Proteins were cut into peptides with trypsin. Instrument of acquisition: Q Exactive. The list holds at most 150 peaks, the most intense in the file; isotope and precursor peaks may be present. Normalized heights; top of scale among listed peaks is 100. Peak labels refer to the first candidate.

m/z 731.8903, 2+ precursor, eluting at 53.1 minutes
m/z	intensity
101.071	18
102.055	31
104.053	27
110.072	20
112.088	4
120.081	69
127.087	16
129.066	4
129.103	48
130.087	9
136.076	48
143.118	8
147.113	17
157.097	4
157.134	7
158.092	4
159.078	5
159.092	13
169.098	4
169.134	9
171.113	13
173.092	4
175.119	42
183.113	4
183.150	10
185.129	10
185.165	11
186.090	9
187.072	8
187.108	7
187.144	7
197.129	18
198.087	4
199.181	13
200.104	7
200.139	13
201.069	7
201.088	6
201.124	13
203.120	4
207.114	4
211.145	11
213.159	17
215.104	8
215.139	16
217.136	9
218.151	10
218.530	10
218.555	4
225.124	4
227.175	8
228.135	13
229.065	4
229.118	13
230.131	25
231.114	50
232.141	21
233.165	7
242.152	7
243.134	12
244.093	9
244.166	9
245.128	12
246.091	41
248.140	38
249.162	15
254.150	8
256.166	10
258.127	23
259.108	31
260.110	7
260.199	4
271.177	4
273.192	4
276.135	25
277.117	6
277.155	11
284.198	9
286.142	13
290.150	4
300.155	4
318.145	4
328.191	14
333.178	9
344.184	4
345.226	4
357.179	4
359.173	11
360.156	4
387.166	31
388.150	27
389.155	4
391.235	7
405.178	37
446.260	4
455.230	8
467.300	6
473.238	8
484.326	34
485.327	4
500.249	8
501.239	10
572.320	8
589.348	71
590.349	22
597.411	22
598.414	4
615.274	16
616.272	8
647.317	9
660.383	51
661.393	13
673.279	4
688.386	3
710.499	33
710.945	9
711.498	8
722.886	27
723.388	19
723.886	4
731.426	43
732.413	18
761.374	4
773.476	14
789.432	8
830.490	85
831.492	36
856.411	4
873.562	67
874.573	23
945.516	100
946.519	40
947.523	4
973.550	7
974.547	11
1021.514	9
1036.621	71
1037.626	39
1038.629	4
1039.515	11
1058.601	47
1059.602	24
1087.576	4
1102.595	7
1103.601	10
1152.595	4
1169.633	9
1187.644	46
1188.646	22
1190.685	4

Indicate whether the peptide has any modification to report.
No, there is none to report.

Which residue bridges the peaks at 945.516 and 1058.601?
The match is leucine or isoleucine (L/I): gap 113.085, residue mass 113.084.

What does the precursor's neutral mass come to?
Take the m/z, subtract 1.00728, multiply what remains by 2, and you get 1461.766 Da.

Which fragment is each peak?
175.12 (y1 +R) | 232.14 (y2 +G) | 345.23 (y3 +I) | 589.35 (y5 +PF) | 660.38 (y6 +A) | 830.49 (y8 +GL) | 945.52 (y9 +D) | 1058.60 (y10 +I) | 1187.64 (y11 +E) | 276.14 (b2 +QF) | 405.18 (b3 +E) | 158.09 (y1-NH3) | 572.32 (y5-NH3) | 1169.63 (y11-H2O) | 258.13 (b2-H2O) | 259.11 (b2-NH3) | 387.17 (b3-H2O) | 388.15 (b3-NH3) | 500.25 (b4-H2O) | 501.24 (b4-NH3) | 615.27 (b5-H2O) | 673.28 (b6-NH3) | 101.07 (a1) | 248.14 (a2) | 722.89 (precursor-H2O^2) | 143.12 (internal-GL-CO) | 157.13 (internal-LA-CO) | 169.10 (internal-AP) | 171.11 (internal-GL) | 185.13 (internal-LA) | 201.12 (internal-ID-CO) | 215.14 (internal-EI-CO) | 217.14 (internal-PF-CO) | 225.12 (internal-EI-H2O) | 229.12 (internal-ID) | 242.15 (internal-GLA) | 243.13 (internal-EI) | 245.13 (internal-PF) | 277.12 (internal-FE) | 286.14 (internal-IDG) | 357.18 (internal-DGLA) | 102.06 (immonium E) | 112.09 (immonium R-NH3) | 120.08 (immonium F) | 260.11 (b2-NH3 13C) | 389.16 (b3-NH3 13C) | 590.35 (y5 13C) | 723.39 (precursor-H2O^2 13C) | 723.89 (precursor-H2O^2 13C2) | 831.49 (y8 13C) | 946.52 (y9 13C) | 947.52 (y9 13C2) | 1059.60 (y10 13C) | 1188.65 (y11 13C)

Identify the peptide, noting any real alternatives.
QFEIDGLAPFIGR
Assignment confidence: high

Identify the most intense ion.
m/z 945.516 is identified as y9, representing the last 9 residues (DGLAPFIGR), charge 1+.

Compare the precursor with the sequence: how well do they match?
We calculate m/z 731.8881, so the error is +3.0 ppm.

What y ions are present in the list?
y1, y2, y3, y5, y6, y8, y9, y10 and y11.